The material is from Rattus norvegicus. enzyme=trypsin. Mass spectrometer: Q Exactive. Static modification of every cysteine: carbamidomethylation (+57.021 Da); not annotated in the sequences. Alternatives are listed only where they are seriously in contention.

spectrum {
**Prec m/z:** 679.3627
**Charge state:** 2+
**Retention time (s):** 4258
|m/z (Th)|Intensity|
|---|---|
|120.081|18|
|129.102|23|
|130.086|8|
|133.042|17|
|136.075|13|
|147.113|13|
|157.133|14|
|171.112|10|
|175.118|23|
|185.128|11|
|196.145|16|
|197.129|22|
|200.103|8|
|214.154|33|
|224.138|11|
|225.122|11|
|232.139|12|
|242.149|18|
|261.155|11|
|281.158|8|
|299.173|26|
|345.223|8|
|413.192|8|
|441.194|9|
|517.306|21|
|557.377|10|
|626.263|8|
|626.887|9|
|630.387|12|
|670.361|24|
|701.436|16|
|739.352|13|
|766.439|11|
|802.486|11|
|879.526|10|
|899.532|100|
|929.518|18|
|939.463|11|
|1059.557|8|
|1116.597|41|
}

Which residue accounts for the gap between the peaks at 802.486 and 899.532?
With a residue mass of 97.053, proline (P) matches the gap of 97.046.

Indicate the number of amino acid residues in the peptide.
Residue count: 13.

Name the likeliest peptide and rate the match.
QLGCPTAITAIGR [0.99]

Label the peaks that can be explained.
- y1, 175.118
- y2, 232.139
- y3, 345.223
- y5, 517.306
- y6, 630.387
- y7, 701.436
- y8, 802.486
- y9, 899.532
- y10, 1059.557
- y11, 1116.597
- b2, 242.149
- b3, 299.173
- b2-H2O, 224.138
- b2-NH3, 225.122
- b3-H2O, 281.158
- b4-H2O, 441.194
- a2, 214.154
- p-H2O++, 670.361
- int AI-CO, 157.133
- int LG, 171.112
- int AI, 185.128
- immonium C(cam), 133.042

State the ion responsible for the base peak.
Identity of m/z 899.532: y9 - the last 9 residues (PTAITAIGR), charge 1+.

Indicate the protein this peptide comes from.
Scavenger receptor cysteine-rich type 1 protein M130 (Cd163, A0A0G2JVY2), residues 305 to 317.

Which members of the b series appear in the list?
b2 and b3.